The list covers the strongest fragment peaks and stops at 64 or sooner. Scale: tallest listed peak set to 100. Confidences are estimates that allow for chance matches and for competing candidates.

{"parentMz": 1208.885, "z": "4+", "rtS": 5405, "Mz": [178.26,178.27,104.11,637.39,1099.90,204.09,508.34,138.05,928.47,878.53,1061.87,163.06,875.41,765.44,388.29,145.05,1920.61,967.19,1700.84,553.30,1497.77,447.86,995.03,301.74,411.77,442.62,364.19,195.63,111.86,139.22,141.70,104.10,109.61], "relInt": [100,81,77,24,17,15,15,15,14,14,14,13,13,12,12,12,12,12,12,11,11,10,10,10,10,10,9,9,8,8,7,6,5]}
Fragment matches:
508.34  y2
637.39  y3
765.44  y4
878.53  y5
875.41  b4
1061.87  b21+++
Putative peptide: (+304.21)-YYEDK(+304.21)PEGGAC(+57.02)AGVK(+304.21)EDLGAC(+57.02)LLQSAC(+57.02)VLQEGK(+304.21)
Confidence in the match: 0.60
Runners-up: other, probability 0.40
Measured neutral mass: 4831.511 Da

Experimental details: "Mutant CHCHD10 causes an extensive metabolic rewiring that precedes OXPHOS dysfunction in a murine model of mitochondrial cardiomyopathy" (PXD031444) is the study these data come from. Species sampled: Mus musculus. The study asks how mutant CHCHD10 drives metabolic rewiring and the mitochondrial integrated stress response in the heart before bioenergetic failure. Heart tissue from CHCHD10 knock-in mutant mice and wild-type controls was profiled by proteomics. Recorded for this sample: material: heart. For digestion, trypsin was used. MS2 spectra: HCD, acquired on Orbitrap Fusion Lumos.